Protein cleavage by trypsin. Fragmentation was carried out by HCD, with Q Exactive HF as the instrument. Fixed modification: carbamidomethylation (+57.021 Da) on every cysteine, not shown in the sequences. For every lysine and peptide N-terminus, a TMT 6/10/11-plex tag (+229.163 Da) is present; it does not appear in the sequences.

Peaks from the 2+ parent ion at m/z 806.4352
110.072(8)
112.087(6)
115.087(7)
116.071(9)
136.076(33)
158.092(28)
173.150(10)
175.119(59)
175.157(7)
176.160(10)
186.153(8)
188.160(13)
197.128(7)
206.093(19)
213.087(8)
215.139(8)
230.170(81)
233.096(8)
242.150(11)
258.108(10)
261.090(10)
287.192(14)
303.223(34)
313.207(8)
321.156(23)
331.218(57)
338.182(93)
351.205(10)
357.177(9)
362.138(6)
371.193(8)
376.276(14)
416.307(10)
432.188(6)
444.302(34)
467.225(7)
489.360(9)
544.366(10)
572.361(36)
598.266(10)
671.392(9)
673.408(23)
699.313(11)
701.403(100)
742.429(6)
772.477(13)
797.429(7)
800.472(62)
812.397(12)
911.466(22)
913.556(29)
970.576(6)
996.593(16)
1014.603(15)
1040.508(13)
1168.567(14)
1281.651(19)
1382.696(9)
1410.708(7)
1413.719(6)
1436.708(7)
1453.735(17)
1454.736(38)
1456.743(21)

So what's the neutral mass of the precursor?
It comes to 1610.856 Da, via (m/z − 1.00728) × 2.

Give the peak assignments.
immonium R-NH3 = 112.09, immonium Y = 136.08, y1-NH3 = 158.09, y1 = 175.12, int. LT-H2O = 197.13, int. LT = 215.14, intact tag = 230.17, int. TM = 233.10, int. LQ = 242.15, int. QE = 258.11, int. ME = 261.09, a1 = 303.22, y2-NH3 = 321.16, b1 = 331.22, y2 = 338.18, int. QEV = 357.18, int. TME = 362.14, int. LQE = 371.19, a2 = 416.31, b2 = 444.30, y3 = 467.23, a3 = 544.37, b3 = 572.36, y4 = 598.27, a4 = 673.41, y5 = 699.31, b4 = 701.40, a5 = 772.48, p-H2O(2+) = 797.43, b5 = 800.47, y6 = 812.40, y7 = 911.47, b6 = 913.56, b7-H2O = 996.59, b7 = 1014.60, y8 = 1040.51, y9 = 1168.57, y10 = 1281.65

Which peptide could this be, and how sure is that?
TLQEVLTMEYR [0.99]

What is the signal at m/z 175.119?
Peak m/z 175.119 -> y1: the last residue (R), charge 1+.

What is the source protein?
3-hydroxyisobutyryl-CoA hydrolase, mitochondrial (HIBCH, Q6NVY1), residues 321 to 331.